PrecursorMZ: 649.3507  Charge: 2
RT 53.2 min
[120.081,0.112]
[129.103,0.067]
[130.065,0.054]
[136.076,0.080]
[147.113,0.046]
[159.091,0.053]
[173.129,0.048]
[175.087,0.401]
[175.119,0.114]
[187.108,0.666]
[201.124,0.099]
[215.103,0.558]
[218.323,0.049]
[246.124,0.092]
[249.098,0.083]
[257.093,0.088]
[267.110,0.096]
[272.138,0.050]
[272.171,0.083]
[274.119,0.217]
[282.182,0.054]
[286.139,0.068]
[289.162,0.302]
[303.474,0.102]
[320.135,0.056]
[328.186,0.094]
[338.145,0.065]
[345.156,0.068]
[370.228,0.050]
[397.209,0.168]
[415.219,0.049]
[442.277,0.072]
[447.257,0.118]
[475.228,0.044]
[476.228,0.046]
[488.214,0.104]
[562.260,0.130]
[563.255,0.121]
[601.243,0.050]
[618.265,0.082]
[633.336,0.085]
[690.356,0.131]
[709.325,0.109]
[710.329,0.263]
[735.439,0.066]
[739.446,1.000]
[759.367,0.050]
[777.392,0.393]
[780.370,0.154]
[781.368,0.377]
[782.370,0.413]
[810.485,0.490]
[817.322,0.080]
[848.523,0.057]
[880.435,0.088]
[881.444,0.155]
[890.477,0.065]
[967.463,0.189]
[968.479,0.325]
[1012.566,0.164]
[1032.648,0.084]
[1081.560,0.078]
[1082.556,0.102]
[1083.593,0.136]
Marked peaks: y7 (739.446), a2 (187.108), b2 (215.103), y8 (810.485), y9 (1012.566), y10 (1083.593), y1 (175.119), b4 (488.214), y2 (272.171), y4 (442.277), b3 (286.139), int AW(ox)A (345.156), imm(W) (159.091), y7 2+ (370.228)
Possible sequences: {"DVAW(ox)APSIGLPR": "very likely"}
Modified residues: oxidation on W4
Chemical formula: C59H92N16O17
Theoretical neutral mass: 1296.6826 Da
Intensity explained: 36%
Cleavages seen: 7 of 11
Protein: Protein SEC13 homolog (Sec13, Q9V3J4)
Position in protein: 217-228

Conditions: In terms of species, the sample is from Drosophila melanogaster. The study examines how synthetic foldamers that mimic double-stranded DNA affect the chromatin-bound proteome, with a focus on interference with the origin recognition complex. Drosophila cells were grown with 10 µM foldamer or without foldamer for 48 h, then separated into subcellular fractions for proteomic comparison. Conditions of this sample: material: cultured cells; medium: Schneider's Drosophila medium; time: 48 h. Digestion of the proteins employed trypsin. Acquisition: HCD on Q Exactive HF.